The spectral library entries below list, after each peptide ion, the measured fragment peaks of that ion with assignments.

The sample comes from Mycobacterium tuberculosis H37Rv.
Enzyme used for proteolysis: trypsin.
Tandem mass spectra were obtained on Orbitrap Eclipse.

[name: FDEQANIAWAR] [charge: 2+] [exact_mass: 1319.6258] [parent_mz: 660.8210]
> 110.07 : 11
> 120.08 : 34 [F immonium]
> 127.09 : 16
> 129.07 : 10
> 129.10 : 28
> 133.06 : 39
> 136.08 : 19
> 143.12 : 7
> 147.11 : 13
> 159.09 : 7 [W immonium]
> 169.13 : 7
> 175.12 : 36 [y1+]
> 181.65 : 19
> 181.67 : 11
> 185.16 : 9
> 197.13 : 9
> 217.10 : 10
> 228.14 : 8
> 235.11 : 19 [a2+]
> 240.10 : 13
> 244.09 : 11
> 246.16 : 14 [y2+]
> 263.10 : 17 [b2+]
> 281.14 : 9
> 292.18 : 8
> 311.17 : 10
> 327.13 : 7
> 330.19 : 100
> 330.24 : 11
> 363.07 : 8
> 399.17 : 7
> 428.26 : 12
> 429.24 : 10
> 431.22 : 8
> 432.24 : 15 [y3+]
> 457.25 : 13
> 472.10 : 11
> 473.10 : 19
> 473.27 : 8
> 481.70 : 7
> 494.28 : 9
> 503.27 : 37 [y4+]
> 508.27 : 11
> 616.36 : 24 [y5+]
> 625.33 : 11
> 642.35 : 9
> 643.32 : 10
> 730.40 : 26 [y6+]
> 731.39 : 8
> 779.43 : 9
> 801.44 : 37 [y7+]
> 805.41 : 10
> 822.41 : 11
> 878.47 : 12
> 892.43 : 7
> 908.49 : 20
> 912.47 : 10 [y8-NH3+]
> 929.49 : 23 [y8+]
> 944.52 : 8
> 963.45 : 8
> 1037.52 : 35
> 1058.54 : 20 [y9+]
> 1074.50 : 8
> 1173.58 : 10 [y10+]
Conf.: 99%

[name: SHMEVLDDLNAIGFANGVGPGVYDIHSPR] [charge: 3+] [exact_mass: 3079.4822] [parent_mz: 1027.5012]
> 120.08 : 6 [F immonium]
> 127.09 : 3
> 175.12 : 4 [y1+]
> 181.67 : 4
> 208.07 : 3
> 225.10 : 22 [b2+]
> 272.17 : 9 [y2+]
> 283.18 : 3
> 286.16 : 5
> 330.15 : 3
> 330.19 : 100
> 356.14 : 10 [b3+]
> 359.20 : 10 [y3+]
> 373.23 : 4
> 427.24 : 4
> 457.26 : 29
> 481.26 : 3
> 485.18 : 13 [b4+]
> 496.27 : 8 [y4+]
> 499.27 : 6
> 517.28 : 8
> 518.29 : 3
> 529.23 : 3
> 535.29 : 6
> 570.80 : 6 [y10++]
> 571.30 : 6 [y10++ 13C]
> 584.25 : 11 [b5+]
> 599.31 : 6 [y11++]
> 609.35 : 16 [y5+]
> 613.28 : 7 [b11++]
> 659.38 : 5
> 679.33 : 11 [b6-H2O+]
> 697.34 : 7 [b6+]
> 724.38 : 6 [y6+]
> 812.37 : 4 [b7+]
> 813.38 : 4
> 839.41 : 3
> 841.39 : 5
> 847.45 : 7
> 887.44 : 14 [y7+]
> 927.39 : 10 [b8+]
> 986.47 : 4
> 1001.51 : 3
> 1040.48 : 7 [b9+]
> 1043.51 : 6
> 1140.58 : 12 [y10+]
> 1154.52 : 8 [b10+]
> 1180.58 : 4 [y11-NH3+]
> 1181.60 : 4
> 1197.60 : 30 [y11+]
> 1207.56 : 3 [b11-H2O+]
> 1225.56 : 11 [b11+]
> 1226.57 : 11 [b11+ 13C]
> 1251.63 : 3
> 1296.67 : 5 [y12+]
> 1312.67 : 4
> 1338.65 : 9 [b12+]
> 1339.64 : 5
> 1353.69 : 6 [y13+]
> 1354.70 : 7 [y13+ 13C]
> 1355.69 : 7 [y13+ 13C2]
> 1395.65 : 3 [b13+]
> 1467.75 : 4 [y14+]
> 1468.74 : 6 [y14+ 13C]
Conf.: 99%